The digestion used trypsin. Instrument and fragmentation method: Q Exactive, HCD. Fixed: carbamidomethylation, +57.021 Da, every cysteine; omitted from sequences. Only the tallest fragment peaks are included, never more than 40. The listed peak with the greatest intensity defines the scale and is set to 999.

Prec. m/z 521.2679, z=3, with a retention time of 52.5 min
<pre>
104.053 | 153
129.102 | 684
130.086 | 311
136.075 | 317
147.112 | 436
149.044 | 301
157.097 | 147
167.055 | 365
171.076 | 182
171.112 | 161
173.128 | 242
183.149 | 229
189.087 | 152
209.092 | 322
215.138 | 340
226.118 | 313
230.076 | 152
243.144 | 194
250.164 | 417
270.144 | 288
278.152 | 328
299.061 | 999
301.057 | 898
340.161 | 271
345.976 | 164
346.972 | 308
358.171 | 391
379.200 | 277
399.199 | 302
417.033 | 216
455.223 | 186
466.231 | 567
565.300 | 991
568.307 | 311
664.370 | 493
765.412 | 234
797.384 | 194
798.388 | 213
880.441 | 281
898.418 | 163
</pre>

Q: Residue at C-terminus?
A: K = lysine.

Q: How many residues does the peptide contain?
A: A total of 14 residues.

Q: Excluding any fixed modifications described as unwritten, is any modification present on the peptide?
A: No, none to report.

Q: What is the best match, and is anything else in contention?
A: NKDPLNDTVVSTMK (confidence 99%)

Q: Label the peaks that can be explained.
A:
* 147.112 = y1
* 278.152 = y2
* 379.200 = y3
* 466.231 = y4
* 565.300 = y5
* 664.370 = y6
* 765.412 = y7
* 880.441 = y8
* 243.144 = b2
* 358.171 = b3
* 455.223 = b4
* 568.307 = b5
* 797.384 = b7
* 898.418 = b8
* 129.102 = y1-H2O
* 130.086 = y1-NH3
* 226.118 = b2-NH3
* 340.161 = b3-H2O
* 171.076 = b3-NH3++
* 189.087 = int ST
* 230.076 = int ND
* 104.053 = M immonium

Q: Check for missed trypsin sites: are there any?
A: 1, on the C-terminal side of K2.

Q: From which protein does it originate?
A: Myosin heavy chain (Q04009), residues 597 to 610 (not unique: other genes encoding it, 1).